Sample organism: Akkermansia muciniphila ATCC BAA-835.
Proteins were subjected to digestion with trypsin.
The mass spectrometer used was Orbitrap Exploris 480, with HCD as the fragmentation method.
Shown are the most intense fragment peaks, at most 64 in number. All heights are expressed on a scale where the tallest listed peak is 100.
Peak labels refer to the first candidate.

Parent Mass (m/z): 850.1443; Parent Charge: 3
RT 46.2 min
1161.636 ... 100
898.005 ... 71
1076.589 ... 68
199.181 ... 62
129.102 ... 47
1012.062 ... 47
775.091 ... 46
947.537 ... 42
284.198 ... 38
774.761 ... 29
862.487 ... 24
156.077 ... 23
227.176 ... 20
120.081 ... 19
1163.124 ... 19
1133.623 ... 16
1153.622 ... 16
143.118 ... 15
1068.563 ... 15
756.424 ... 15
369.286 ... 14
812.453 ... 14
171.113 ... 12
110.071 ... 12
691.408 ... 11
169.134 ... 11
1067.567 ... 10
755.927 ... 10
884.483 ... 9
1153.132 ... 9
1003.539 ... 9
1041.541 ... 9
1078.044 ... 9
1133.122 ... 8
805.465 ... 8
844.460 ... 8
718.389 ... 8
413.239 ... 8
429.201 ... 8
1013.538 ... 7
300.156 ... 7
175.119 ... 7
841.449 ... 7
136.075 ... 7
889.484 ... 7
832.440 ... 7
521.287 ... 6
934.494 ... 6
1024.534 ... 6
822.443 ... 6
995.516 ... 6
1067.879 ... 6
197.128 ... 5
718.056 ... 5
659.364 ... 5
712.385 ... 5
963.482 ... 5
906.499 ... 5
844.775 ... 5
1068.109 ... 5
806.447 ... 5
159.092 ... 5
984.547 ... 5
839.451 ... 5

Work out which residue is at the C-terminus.
R (arginine).

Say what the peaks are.
175.119 y1
659.364 y5
521.287 y8^2
691.408 y11^2
755.927 y12^2
805.465 y13^2
862.487 y14^2
898.005 y15^2
947.537 y16^2
1012.062 y17^2
1076.589 y18^2
1133.122 y19^2
1161.636 y20^2
774.761 y20^3
812.453 y21^3
227.176 b2
284.198 b3
1024.534 y8-NH3
889.484 y15-NH3^2
1003.539 y17-NH3^2
1067.567 y18-H2O^2
1153.132 y20-NH3^2
199.181 a2
143.118 IG-CO internal
169.134 VP-CO internal
171.113 IG internal
197.128 VP internal
300.156 GLE internal
413.239 IGLE internal
429.201 GLEE internal
159.092 Imm-W
756.424 y12^2 iso1
775.091 y20^3 iso1
1133.623 y19^2 iso1

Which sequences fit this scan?
1. LIGLEEVANVEKLVPREWINAR, 99%